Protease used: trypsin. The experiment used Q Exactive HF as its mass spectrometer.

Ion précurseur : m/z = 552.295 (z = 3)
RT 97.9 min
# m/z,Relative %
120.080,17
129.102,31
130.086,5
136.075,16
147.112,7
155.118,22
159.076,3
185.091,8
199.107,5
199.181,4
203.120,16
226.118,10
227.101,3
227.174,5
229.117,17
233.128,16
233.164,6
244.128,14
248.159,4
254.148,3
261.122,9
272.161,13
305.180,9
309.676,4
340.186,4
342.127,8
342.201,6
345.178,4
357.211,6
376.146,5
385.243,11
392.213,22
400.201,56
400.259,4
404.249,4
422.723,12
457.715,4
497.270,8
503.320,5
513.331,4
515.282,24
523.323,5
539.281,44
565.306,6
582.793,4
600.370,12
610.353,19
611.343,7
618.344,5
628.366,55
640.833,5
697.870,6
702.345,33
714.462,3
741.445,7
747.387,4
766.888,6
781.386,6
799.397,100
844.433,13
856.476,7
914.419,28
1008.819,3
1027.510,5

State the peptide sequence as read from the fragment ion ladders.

The precursor's neutral mass is 1653.863 Da, given m/z 552.295 and charge 3+.

From the C-terminus, the y series, with water plus one proton (19.018) as its origin:
y1 147.112: +128.094 = K
y2 248.159: +101.047 = T
y3 305.180: +57.021 = G
y4 392.213: +87.033 = S
y5 539.281: +147.068 = F
y6 702.345: +163.064 = Y
y7 799.397: +97.052 = P
y8 914.419: +115.022 = D
y9 1027.510: +113.091 = L/I
Remaining mass between the last y ion and MH+: 627.36 = residues not identified by this step

Take a proton (1.007) as the start and read the b series from the N-terminus:
b2 244.128: +243.121 = a gap that may be D + K, or G + W, or R + S (this step gives no order)
b3 345.178: +101.050 = T
b5 515.282: +170.104 = a gap that may be A + V, or G + L/I (this step gives no order)
b6 628.366: +113.084 = L/I
b7 741.445: +113.079 = L/I
b8 856.476: +115.031 = D

So far the sequence reads <gap 243.121>T<gap 170.104>LLDPYFSGTK, with masses in place of the unread parts. Any L could be I.

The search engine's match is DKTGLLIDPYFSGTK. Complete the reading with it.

- DK: calculated 243.122, observed 243.121
- GL: calculated 170.106, observed 170.104
Total: 1653.861 Da calculated, 1653.863 Da from the precursor.

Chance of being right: 0.99
Fragment annotation:
- 120.080: Imm-F
- 129.102: y1-H2O
- 130.086: y1-NH3
- 136.075: Imm-Y
- 147.112: y1
- 159.076: int(TG)
- 199.181: int(LL-CO)
- 226.118: b2-H2O
- 227.101: b2-NH3
- 227.174: int(LL)
- 229.117: int(ID)
- 233.128: int(PY-CO)
- 244.128: b2
- 248.159: y2
- 254.148: int(TGL-H2O)
- 261.122: int(PY)
- 272.161: int(TGL)
- 305.180: y3
- 342.201: int(LID)
- 345.178: b3
- 385.243: int(TGLL)
- 392.213: y4
- 400.201: y7(2+)
- 457.715: y8(2+)
- 497.270: b5-H2O
- 515.282: b5
- 539.281: y5
- 600.370: a6
- 610.353: b6-H2O
- 611.343: b6-NH3
- 618.344: y11-H2O(2+)
- 628.366: b6
- 697.870: y13-NH3(2+)
- 702.345: y6
- 741.445: b7
- 781.386: y7-H2O
- 799.397: y7
- 856.476: b8
- 914.419: y8
- 1027.510: y9